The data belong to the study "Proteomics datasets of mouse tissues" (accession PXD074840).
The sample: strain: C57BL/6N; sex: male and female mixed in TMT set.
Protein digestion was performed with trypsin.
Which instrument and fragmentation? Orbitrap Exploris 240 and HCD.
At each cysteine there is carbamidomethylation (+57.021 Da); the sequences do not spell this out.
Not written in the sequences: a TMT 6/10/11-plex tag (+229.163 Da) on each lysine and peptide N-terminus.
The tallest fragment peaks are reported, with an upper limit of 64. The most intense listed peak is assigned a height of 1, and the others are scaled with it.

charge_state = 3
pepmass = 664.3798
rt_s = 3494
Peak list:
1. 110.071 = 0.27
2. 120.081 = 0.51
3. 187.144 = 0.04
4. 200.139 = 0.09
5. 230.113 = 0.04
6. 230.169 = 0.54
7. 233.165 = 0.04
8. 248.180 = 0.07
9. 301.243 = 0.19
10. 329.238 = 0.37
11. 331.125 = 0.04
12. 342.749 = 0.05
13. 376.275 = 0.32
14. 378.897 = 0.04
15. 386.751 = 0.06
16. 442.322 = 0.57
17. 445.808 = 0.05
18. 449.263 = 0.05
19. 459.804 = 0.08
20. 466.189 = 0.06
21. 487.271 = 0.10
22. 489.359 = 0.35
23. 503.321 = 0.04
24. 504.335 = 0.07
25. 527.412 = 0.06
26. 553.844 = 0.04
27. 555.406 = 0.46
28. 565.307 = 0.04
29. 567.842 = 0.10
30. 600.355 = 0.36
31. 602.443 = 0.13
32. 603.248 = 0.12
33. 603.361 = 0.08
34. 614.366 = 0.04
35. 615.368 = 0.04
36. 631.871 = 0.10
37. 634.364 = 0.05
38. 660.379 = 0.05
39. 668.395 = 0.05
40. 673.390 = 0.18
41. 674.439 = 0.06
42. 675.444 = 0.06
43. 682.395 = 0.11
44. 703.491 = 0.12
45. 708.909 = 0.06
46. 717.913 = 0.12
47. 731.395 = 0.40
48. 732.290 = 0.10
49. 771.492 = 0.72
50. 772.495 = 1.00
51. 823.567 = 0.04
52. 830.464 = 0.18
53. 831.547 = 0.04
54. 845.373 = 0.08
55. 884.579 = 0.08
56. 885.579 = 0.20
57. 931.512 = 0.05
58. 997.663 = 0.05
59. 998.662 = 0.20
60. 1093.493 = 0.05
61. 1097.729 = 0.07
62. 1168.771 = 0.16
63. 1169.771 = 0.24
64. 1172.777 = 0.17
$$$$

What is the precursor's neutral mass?
The m/z less the proton mass (1.00728), all multiplied by 3, is 1990.118 Da.

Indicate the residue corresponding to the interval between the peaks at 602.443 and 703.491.
The peaks are 101.048 apart, matching threonine (T) with residue mass 101.048.

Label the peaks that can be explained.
{"y1 +K": 376.275, "y2 +L": 489.359, "y3 +I": 602.443, "y4 +T": 703.491, "y6 +GA": 831.547, "b3 +DAA": 487.271, "b4 +L": 600.355, "b5 +M": 731.395, "b6 +V": 830.464, "b7 +T": 931.512, "cleaved tag": 230.169}

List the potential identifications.
#1 DAALMVTNDGATILK | secure, 99%
Further peaks fit a co-eluting peptide: VLLPGLQK, charge 2, m/z 663.45; its peaks: b2 442.322, y2 504.335, b3 555.406, y4 674.439, y5 771.492, y6 884.579, y7 997.663